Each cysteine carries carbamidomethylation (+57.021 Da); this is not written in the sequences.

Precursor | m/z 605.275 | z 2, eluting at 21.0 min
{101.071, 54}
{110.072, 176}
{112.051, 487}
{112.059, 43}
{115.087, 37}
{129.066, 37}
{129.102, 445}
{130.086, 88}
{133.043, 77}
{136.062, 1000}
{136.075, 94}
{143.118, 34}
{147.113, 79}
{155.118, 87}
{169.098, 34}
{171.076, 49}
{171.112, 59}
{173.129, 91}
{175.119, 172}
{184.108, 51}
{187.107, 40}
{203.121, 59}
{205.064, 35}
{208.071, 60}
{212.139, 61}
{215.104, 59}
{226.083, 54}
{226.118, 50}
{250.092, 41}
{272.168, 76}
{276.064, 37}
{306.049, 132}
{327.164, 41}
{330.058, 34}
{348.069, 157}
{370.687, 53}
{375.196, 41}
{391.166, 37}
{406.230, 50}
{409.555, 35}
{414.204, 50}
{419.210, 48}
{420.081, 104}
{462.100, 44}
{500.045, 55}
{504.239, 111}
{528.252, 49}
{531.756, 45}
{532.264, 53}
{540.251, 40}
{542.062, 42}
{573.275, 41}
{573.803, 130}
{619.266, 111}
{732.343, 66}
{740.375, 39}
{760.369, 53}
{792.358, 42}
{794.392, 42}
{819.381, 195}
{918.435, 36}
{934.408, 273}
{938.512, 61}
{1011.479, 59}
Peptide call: M[Oxidation]KDSLDEAER
Est. probability: 99%
Other contenders: none close
Explained intensity: 19%
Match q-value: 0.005
Order not shown by the fragments: A8-E9
Peaks accounted for:
{101.071, 54} "?"
{110.072, 176} "?"
{112.051, 487} "?"
{112.059, 43} "?"
{115.087, 37} "?"
{129.066, 37} "?"
{129.102, 445} "?"
{130.086, 88} "?"
{133.043, 77} "?"
{136.062, 1000} "?"
{136.075, 94} "?"
{143.118, 34} "?"
{147.113, 79} "?"
{155.118, 87} "?"
{169.098, 34} "?"
{171.076, 49} "?"
{171.112, 59} "?"
{173.129, 91} "?"
{175.119, 172} "y1"
{184.108, 51} "?"
{187.107, 40} "?"
{203.121, 59} "?"
{205.064, 35} "?"
{208.071, 60} "?"
{212.139, 61} "b2-CH4SO"
{215.104, 59} "?"
{226.083, 54} "?"
{226.118, 50} "?"
{250.092, 41} "?"
{272.168, 76} "?"
{276.064, 37} "?"
{306.049, 132} "?"
{327.164, 41} "b3-CH4SO"
{330.058, 34} "?"
{348.069, 157} "?"
{370.687, 53} "?"
{375.196, 41} "y3"
{391.166, 37} "b3"
{406.230, 50} "?"
{409.555, 35} "?"
{414.204, 50} "?"
{419.210, 48} "?"
{420.081, 104} "?"
{462.100, 44} "?"
{500.045, 55} "?"
{504.239, 111} "y4"
{528.252, 49} "?"
{531.756, 45} "y9^2"
{532.264, 53} "?"
{540.251, 40} "?"
{542.062, 42} "?"
{573.275, 41} "b5-H2O"
{573.803, 130} "?"
{619.266, 111} "y5"
{732.343, 66} "y6"
{740.375, 39} "?"
{760.369, 53} "?"
{792.358, 42} "?"
{794.392, 42} "?"
{819.381, 195} "y7"
{918.435, 36} "?"
{934.408, 273} "y8"
{938.512, 61} "?"
{1011.479, 59} "?"

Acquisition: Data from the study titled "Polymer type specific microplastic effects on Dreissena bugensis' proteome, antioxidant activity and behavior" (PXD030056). The sample material stems from Dreissena rostriformis bugensis. The protease here was trypsin. Instrument used: Q Exactive HF-X.